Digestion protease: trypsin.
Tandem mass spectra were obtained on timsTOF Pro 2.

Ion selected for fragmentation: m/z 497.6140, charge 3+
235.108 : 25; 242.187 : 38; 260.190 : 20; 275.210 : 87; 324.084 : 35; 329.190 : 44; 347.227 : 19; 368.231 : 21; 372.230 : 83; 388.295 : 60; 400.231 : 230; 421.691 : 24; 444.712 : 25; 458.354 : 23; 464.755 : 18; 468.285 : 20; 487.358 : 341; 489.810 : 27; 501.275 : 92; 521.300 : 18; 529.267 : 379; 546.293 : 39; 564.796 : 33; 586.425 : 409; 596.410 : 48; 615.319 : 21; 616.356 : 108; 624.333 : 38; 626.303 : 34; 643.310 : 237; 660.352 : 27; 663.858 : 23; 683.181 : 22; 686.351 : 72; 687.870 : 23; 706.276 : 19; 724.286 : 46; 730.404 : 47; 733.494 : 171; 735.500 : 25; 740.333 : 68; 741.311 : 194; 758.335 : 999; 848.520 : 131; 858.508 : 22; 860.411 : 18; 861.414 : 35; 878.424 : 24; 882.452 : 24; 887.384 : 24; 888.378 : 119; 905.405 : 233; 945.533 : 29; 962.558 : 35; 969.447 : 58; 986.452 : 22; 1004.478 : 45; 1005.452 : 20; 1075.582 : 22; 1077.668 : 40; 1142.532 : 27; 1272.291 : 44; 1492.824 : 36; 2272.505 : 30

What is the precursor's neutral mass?
Neutral mass: 1489.820 Da; formula: (m/z − 1.00728) × 3.

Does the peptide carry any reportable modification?
Negative.

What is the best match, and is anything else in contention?
#1 RTAAENDFVVLKK: 0.99

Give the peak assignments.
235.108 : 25 n/a; 242.187 : 38 internal-LK; 260.190 : 20 n/a; 275.210 : 87 y2; 324.084 : 35 n/a; 329.190 : 44 b3; 347.227 : 19 n/a; 368.231 : 21 n/a; 372.230 : 83 n/a; 388.295 : 60 y3; 400.231 : 230 b4; 421.691 : 24 n/a; 444.712 : 25 n/a; 458.354 : 23 n/a; 464.755 : 18 n/a; 468.285 : 20 n/a; 487.358 : 341 y4; 489.810 : 27 n/a; 501.275 : 92 a5; 521.300 : 18 n/a; 529.267 : 379 b5; 546.293 : 39 n/a; 564.796 : 33 n/a; 586.425 : 409 y5; 596.410 : 48 n/a; 615.319 : 21 a6; 616.356 : 108 n/a; 624.333 : 38 n/a; 626.303 : 34 n/a; 643.310 : 237 b6; 660.352 : 27 n/a; 663.858 : 23 b12-H2O 2+; 683.181 : 22 n/a; 686.351 : 72 n/a; 687.870 : 23 n/a; 706.276 : 19 n/a; 724.286 : 46 n/a; 730.404 : 47 n/a; 733.494 : 171 y6; 735.500 : 25 n/a; 740.333 : 68 b7-H2O; 741.311 : 194 b7-NH3; 758.335 : 999 b7; 848.520 : 131 y7; 858.508 : 22 n/a; 860.411 : 18 n/a; 861.414 : 35 n/a; 878.424 : 24 n/a; 882.452 : 24 n/a; 887.384 : 24 b8-H2O; 888.378 : 119 b8-NH3; 905.405 : 233 b8; 945.533 : 29 y8-NH3; 962.558 : 35 y8; 969.447 : 58 n/a; 986.452 : 22 b9-H2O; 1004.478 : 45 b9; 1005.452 : 20 n/a; 1075.582 : 22 n/a; 1077.668 : 40 n/a; 1142.532 : 27 n/a; 1272.291 : 44 n/a; 1492.824 : 36 n/a; 2272.505 : 30 n/a

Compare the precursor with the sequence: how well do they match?
The theoretical m/z is 497.6157, which gives an error of -3.4 ppm.